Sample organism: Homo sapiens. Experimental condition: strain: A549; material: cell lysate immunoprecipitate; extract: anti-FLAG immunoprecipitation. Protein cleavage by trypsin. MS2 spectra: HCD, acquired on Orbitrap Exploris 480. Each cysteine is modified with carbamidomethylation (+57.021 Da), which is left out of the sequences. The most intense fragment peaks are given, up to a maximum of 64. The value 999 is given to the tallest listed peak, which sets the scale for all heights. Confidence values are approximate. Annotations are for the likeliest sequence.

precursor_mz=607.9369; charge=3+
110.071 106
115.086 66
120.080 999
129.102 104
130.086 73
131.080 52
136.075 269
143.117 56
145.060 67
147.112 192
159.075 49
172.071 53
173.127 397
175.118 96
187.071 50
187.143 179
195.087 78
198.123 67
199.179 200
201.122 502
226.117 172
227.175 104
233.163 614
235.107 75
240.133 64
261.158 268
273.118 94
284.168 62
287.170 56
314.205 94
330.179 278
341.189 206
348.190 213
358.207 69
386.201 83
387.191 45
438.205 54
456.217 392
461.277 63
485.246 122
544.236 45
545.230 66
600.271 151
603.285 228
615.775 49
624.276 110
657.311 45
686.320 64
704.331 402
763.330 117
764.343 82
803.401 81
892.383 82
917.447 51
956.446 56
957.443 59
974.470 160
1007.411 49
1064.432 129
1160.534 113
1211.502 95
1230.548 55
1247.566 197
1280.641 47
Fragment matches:
y1 +R 175.12
y3 +FY 485.25
y4 +D 600.27
y5 +Y 763.33
y6 +E 892.38
y7 +D 1007.41
y8 +G 1064.43
y9 +F 1211.50
b2 +AS 159.08
b4 +GG 273.12
b5 +L 386.20
a2 131.08
a5 358.21
PQFGD internal 545.23
immonium F 120.08
immonium Y 136.08
Call: ASGGLPQFGDEYDFYR
Probability: 0.99
Could also be: none
Mass error: -6.4 ppm
Intensity explained: 27%
Bonds covered: 11 of 15
Protein's organism: Homo sapiens
Measured neutral mass: 1820.789 Da